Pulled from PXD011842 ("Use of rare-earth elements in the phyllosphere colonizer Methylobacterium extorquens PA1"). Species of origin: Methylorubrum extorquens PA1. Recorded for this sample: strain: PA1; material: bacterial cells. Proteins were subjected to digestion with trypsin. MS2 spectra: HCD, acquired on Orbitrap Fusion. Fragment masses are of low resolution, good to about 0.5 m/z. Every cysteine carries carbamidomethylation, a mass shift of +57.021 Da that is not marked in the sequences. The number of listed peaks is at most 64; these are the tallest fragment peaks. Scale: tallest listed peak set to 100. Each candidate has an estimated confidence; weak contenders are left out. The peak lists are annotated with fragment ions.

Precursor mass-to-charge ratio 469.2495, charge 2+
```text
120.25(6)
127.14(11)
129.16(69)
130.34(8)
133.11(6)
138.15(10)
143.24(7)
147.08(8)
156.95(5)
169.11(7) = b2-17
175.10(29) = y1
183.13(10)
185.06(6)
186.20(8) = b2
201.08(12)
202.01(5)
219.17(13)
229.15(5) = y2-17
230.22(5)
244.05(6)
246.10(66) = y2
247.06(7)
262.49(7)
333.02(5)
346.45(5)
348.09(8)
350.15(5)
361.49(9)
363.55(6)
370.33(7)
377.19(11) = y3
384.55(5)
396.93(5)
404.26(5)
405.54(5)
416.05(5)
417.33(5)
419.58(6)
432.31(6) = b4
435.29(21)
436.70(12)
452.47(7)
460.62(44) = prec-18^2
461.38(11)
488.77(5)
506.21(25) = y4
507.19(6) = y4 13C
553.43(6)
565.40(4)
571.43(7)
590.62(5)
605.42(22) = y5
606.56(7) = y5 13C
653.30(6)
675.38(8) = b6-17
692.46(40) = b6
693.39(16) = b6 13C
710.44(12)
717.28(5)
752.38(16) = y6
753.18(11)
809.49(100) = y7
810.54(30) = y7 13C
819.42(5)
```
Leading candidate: KGFVEMAR
Conf.: 99%
PTMs: none; Formula: C41H68N12O11S; Theoretical neutral mass: 936.4851 Da; Bond coverage: 7 of 7; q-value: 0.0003; Precursor neutral mass: 936.484 Da; Residues the ladder does not order: none